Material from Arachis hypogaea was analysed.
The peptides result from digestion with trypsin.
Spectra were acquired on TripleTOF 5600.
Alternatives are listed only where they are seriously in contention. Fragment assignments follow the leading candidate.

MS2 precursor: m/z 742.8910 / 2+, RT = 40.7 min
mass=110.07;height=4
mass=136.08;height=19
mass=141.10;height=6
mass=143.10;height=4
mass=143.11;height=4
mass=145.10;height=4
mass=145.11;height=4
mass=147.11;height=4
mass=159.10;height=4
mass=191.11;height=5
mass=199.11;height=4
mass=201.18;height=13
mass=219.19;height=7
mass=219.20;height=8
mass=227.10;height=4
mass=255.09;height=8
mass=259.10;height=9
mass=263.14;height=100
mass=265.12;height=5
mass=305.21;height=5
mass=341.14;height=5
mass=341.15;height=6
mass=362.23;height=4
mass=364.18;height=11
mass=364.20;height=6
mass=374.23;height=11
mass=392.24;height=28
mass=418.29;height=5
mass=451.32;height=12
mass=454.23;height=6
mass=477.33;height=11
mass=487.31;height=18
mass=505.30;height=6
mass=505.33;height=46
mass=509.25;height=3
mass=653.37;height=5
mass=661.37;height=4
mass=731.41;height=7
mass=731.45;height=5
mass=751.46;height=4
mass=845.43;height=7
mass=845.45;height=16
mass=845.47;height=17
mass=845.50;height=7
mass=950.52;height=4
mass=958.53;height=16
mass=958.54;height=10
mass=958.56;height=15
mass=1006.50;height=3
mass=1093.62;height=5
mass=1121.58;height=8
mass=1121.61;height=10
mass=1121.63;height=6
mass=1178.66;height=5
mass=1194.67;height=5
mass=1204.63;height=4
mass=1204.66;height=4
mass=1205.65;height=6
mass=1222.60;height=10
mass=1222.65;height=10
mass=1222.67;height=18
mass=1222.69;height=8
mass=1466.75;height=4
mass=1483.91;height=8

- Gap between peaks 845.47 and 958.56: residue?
  The separation is 113.09, consistent with leucine or isoleucine (L/I) at residue mass 113.08.

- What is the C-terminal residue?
  Phenylalanine, symbol F.

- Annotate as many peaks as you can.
    263.14 y2
  364.18 y3
  392.24 b1
  505.33 b2
  731.41 b4
  845.47 b5
  958.56 b6
  1121.61 b7
  1222.67 b8
  487.31 b2-H2O
  1204.66 b8-H2O
  1205.65 b8-NH3
  477.33 a2
  1093.62 a7
  1194.67 a8
  199.11 internal TP
  227.10 internal PE
  265.12 internal YT
  454.23 internal IPEN
  136.08 imm(Y)

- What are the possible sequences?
  (+304.21)-SIPENLYTPF
Reliability: 99%
Could also be: nothing close

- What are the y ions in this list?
  y2 and y3.